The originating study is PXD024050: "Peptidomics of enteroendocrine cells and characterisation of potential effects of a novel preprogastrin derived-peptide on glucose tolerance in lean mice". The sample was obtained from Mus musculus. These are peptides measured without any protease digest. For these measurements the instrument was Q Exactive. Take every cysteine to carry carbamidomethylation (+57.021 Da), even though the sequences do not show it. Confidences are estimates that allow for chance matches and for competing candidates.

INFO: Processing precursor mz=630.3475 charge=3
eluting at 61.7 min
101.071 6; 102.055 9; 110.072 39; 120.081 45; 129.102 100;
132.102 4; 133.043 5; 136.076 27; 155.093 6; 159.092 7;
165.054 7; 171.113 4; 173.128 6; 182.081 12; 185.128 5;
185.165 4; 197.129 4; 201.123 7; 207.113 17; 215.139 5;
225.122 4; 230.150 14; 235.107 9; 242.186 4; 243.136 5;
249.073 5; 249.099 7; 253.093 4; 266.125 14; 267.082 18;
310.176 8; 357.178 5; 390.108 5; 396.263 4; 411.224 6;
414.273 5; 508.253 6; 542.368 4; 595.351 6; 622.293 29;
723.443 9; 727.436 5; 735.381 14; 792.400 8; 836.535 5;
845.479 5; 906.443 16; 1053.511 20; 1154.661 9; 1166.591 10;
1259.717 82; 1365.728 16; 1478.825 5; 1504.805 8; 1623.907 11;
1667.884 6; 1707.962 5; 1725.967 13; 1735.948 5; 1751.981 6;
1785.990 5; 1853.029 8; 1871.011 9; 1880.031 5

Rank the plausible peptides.
HQLENIGNFIKAITKY
How sure: firm, 99%
Next best: nothing close

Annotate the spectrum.
182.08 = y1, 310.18 = y2, 411.22 = y3, 595.35 = y5, 723.44 = y6, 836.54 = y7, 1154.66 = y10, 1623.91 = y14, 1751.98 = y15, 266.13 = b2, 508.25 = b4, 622.29 = b5, 735.38 = b6, 792.40 = b7, 906.44 = b8, 1053.51 = b9, 1166.59 = b10, 1365.73 = b12, 1478.83 = b13, 1707.96 = b15, 249.10 = b2-17, 845.48 = b15-18^2+, 171.11 = int. IG, 185.13 = int. AI, 197.13 = int. IT-18, 215.14 = int. IT, 225.12 = int. LE-18, 230.15 = int. TK, 242.19 = int. IK, 243.14 = int. LE, 357.18 = int. LEN, 414.27 = int. KAIT, 101.07 = imm Q, 102.06 = imm E, 110.07 = imm H, 120.08 = imm F, 136.08 = imm Y

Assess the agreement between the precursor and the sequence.
The expected m/z is 630.3475, making the error 0.0 ppm.

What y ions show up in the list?
y1, y2, y3, y5, y6, y7, y10, y14 and y15.

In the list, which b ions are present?
b2, b4, b5, b6, b7, b8, b9, b10, b12, b13 and b15.

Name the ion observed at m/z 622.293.
What appears at m/z 622.293 is b5, namely the first 5 residues (HQLEN), charge 1+.